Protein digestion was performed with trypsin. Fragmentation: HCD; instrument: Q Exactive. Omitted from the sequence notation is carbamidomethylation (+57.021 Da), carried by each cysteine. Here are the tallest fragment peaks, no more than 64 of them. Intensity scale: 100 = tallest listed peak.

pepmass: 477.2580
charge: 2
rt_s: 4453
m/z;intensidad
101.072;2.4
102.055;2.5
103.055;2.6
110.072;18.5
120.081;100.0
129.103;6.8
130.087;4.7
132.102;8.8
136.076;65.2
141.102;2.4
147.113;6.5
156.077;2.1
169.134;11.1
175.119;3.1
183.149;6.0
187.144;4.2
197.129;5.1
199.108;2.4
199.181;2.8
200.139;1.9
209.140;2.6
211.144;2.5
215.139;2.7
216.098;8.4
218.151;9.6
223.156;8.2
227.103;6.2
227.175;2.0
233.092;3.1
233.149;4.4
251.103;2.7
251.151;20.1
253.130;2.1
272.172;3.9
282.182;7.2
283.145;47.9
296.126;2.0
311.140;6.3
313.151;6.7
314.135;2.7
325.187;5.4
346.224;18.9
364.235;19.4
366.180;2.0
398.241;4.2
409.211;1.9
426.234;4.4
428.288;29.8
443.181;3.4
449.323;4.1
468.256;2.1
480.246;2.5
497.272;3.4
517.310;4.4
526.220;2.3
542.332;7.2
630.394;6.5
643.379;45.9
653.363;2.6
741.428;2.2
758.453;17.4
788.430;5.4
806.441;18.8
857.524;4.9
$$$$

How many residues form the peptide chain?
A total of 8 residues.

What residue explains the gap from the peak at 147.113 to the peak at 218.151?
The residue matching the gap of 71.038 is alanine (A), residue mass 71.037.

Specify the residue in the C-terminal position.
K, that is, lysine.

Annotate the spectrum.
y1 +K (147.113), y2 +A (218.151), y4 +PI (428.288), y5 +N (542.332), y6 +T (643.379), y7 +Y (806.441), b2 +FY (311.140), y1-H2O (129.103), y1-NH3 (130.087), y2-H2O (200.139), y7-H2O (788.430), a2 (283.145), parent-H2O(2+) (468.256), internal PI-CO (183.149), internal PI (211.144), internal TN (216.098), internal PIA (282.182), internal TNP (313.151), internal NPI (325.187), internal TNPI (426.234), imm F (120.081), imm Y (136.076)

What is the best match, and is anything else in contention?
- FYTNPIAK: 0.99

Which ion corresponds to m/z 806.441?
The ion observed at m/z 806.441 is y7. It represents the last 7 residues (YTNPIAK), charge 1+.

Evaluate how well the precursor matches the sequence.
The deviation from the calculated m/z of 477.2582 is -0.4 ppm.

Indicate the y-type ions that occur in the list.
y1, y2, y4, y5, y6 and y7.

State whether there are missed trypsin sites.
No missed sites.